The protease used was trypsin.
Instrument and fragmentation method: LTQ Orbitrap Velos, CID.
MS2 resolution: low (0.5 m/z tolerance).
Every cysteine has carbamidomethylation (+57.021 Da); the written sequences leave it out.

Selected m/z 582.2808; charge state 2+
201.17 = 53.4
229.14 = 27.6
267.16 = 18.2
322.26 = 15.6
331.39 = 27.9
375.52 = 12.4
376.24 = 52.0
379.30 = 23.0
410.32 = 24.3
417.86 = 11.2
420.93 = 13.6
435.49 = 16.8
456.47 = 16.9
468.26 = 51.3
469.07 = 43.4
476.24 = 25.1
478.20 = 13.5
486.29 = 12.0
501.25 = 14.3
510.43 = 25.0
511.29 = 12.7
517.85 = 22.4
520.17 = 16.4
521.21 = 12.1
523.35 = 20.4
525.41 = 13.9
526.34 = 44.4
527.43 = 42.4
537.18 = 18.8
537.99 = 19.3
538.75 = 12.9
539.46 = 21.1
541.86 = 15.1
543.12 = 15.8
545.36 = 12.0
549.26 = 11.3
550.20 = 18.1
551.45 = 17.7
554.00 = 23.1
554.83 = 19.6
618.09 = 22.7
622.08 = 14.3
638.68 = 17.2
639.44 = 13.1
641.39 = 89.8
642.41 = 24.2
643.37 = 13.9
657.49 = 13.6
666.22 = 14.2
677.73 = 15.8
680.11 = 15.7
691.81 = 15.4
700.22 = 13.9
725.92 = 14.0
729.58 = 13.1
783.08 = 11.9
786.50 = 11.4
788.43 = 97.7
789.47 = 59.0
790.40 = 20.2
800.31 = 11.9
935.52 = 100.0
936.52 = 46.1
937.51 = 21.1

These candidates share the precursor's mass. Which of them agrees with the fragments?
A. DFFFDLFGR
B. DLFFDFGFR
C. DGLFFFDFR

B

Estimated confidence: very strong
Assignments: 201.17 (a2), 229.14 (b2), 322.26 (y2), 376.24 (b3), 379.30 (y3), 468.26 (y7++), 523.35 (b4), 526.34 (y4), 641.39 (y5), 642.41 (y5 13C), 788.43 (y6), 789.47 (y6 13C), 935.52 (y7), 936.52 (y7 13C)